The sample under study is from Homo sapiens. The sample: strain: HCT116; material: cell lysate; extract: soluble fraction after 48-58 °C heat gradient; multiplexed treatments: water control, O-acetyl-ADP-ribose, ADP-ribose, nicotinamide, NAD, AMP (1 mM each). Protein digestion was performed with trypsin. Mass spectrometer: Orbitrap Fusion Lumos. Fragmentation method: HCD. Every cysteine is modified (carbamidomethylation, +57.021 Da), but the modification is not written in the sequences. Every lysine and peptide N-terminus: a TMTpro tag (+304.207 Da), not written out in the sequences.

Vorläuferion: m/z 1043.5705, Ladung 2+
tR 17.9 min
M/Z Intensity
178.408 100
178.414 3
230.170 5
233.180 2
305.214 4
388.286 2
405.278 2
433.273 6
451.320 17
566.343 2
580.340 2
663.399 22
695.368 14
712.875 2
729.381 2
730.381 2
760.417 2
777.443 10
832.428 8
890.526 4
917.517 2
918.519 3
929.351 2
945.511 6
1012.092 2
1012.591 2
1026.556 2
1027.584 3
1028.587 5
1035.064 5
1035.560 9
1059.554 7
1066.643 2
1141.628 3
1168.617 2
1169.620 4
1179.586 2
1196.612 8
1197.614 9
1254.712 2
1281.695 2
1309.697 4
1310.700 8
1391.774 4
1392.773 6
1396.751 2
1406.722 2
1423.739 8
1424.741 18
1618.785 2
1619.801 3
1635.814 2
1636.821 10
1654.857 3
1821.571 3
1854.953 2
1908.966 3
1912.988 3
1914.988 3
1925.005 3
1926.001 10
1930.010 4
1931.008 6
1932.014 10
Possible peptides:
#1 QFDHLNHLNPDK | 99%
Modifications: only the fixed ones
Elemental formula: C81[13C]14H146N22[15N]4O26
Theoretical neutral mass: 2085.1253 Da
Precursor mass error: +0.6 ppm
Backbone bonds with an ion: 11 of 11
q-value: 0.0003
From protein: Nucleobindin-2 (NUCB2, P80303)
Residues: 138-149
Observed mass: 2085.126 Da
Order not fixed by the main ion series: none
Fragment annotation:
451.32	y1
566.34	y2
663.40	y3
777.44	y4
890.53	y5
1027.58	y6
1141.63	y7
1254.71	y8
1391.77	y9
433.27	b1
580.34	b2
695.37	b3
832.43	b4
945.51	b5
1059.55	b6
1196.61	b7
1309.70	b8
1423.74	b9
1635.81	b11
760.42	y4-NH3
1179.59	b7-NH3
1406.72	b9-NH3
1618.79	b11-NH3
405.28	a1
917.52	a5
1168.62	a7
1281.70	a8
1035.06	parent-NH3++
305.21	tag ion
1035.56	parent-NH3++ isotope
1197.61	b7 isotope
1619.80	b11-NH3 isotope